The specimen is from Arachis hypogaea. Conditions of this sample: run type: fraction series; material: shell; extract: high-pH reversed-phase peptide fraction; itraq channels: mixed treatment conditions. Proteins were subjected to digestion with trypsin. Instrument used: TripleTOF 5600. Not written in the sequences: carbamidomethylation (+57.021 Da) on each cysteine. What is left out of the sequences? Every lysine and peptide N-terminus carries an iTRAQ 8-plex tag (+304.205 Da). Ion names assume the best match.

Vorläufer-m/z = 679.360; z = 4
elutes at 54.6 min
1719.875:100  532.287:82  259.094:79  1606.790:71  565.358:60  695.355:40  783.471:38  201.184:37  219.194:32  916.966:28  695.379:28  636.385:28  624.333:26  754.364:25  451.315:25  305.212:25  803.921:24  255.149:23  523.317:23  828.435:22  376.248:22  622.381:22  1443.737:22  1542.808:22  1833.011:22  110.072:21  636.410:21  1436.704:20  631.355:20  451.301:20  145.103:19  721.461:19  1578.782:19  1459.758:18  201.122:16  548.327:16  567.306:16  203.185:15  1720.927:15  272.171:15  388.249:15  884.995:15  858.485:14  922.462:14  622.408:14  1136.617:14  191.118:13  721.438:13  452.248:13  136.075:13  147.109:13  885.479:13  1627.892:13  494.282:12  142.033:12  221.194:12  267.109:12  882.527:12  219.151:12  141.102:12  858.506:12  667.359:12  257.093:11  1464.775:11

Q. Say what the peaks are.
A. 305.212 cleaved tag | 451.315 y1 | 452.248 b1 | 548.327 y2-NH3 | 565.358 y2 | 636.385 y14 3+ | 636.410 y3 | 754.364 b10 2+ | 783.471 y4 | 803.921 b11 2+ | 882.527 y5 | 916.966 b13 2+ | 1436.704 b9 | 1443.737 b10-CH4SO | 1542.808 b11-CH4SO | 1606.790 b11 | 1719.875 b12 | 1833.011 b13

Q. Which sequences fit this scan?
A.
1) M(+15.99)LNEDELRDAVLLVFANK 99%

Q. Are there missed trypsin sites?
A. Yes: after R8 (1 in all).